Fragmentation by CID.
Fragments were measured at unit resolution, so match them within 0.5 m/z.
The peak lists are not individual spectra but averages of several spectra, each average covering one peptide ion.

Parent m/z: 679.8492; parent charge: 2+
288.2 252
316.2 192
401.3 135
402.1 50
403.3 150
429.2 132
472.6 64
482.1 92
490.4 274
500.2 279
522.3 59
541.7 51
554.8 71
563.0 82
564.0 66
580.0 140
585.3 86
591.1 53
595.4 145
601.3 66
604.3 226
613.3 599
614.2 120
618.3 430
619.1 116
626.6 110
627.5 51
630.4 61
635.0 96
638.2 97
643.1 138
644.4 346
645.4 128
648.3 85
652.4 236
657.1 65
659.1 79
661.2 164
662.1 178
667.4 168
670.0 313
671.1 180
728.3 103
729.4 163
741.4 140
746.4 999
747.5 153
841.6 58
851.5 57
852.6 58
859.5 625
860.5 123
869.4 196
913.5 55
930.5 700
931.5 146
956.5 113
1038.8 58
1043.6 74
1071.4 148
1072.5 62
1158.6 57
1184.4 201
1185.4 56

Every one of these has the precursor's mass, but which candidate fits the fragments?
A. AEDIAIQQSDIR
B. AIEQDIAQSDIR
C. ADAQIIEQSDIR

Choice A, AEDIAIQQSDIR.

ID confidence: high
Marked peaks: y2+ +IR = 288.2, y3+ +D = 403.3, y4+ +S = 490.4, y5+ +Q = 618.3, y6+ +Q = 746.4, y7+ +I = 859.5, y8+ +A = 930.5, y9+ +I = 1043.6, y9++ = 522.3, y10+ +D = 1158.6, y10++ = 580.0, y11++ +E = 644.4, b3+ +AED = 316.2, b4+ +I = 429.2, b5+ +A = 500.2, b6+ +I = 613.3, b7+ +Q = 741.4, b8+ +Q = 869.4, b9+ +S = 956.5, b10+ +D = 1071.4, y5-NH3+ = 601.3, y8-NH3+ = 913.5, b6-H2O+ = 595.4, b8-H2O+ = 851.5, a4+ = 401.3, a6+ = 585.3, b6+ iso1 = 614.2, y6+ iso1 = 747.5, y7+ iso1 = 860.5, y8+ iso1 = 931.5, b10+ iso1 = 1072.5